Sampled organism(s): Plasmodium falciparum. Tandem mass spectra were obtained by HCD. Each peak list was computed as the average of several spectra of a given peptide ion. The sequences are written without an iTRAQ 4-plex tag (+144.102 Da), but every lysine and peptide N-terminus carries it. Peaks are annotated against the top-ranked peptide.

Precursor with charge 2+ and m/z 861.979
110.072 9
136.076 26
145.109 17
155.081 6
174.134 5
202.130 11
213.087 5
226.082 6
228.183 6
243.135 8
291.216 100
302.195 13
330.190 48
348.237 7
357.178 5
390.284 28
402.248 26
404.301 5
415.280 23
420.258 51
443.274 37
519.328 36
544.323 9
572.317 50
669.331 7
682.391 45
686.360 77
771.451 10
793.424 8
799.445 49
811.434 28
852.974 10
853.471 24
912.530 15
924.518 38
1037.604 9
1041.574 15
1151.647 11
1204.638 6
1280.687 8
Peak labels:
* 291.216 = y1
* 686.360 = b5
* 420.258 = y2
* 572.317 = b4
* 799.445 = b6
* 330.190 = b2
* 682.391 = y4
* 924.518 = y6
* 443.274 = b3
* 519.328 = y3
* 811.434 = y5
* 136.076 = Imm-Y
* 402.248 = y2-H2O
* 853.471 = precursor-NH3 2+
* 415.280 = a3
* 145.109 = cleaved tag
* 1041.574 = b8
* 912.530 = b7
* 302.195 = a2
* 1151.647 = y8
* 202.130 = b1
* 771.451 = a6
* 852.974 = precursor-H2O 2+
* 1037.604 = y7
* 544.323 = a4
* 1280.687 = y9
* 243.135 = int LE
* 793.424 = y5-H2O
* 669.331 = b5-NH3
* 1204.638 = b9
* 174.134 = a1
* 357.178 = int LEN
Putative IDs:
1. GQLENILEYVEK (prob. 99%)
Mods: only the fixed ones; Calculated monoisotopic mass: 1721.9443 Da; Bond coverage: 11 of 11; Order not shown by the fragments: none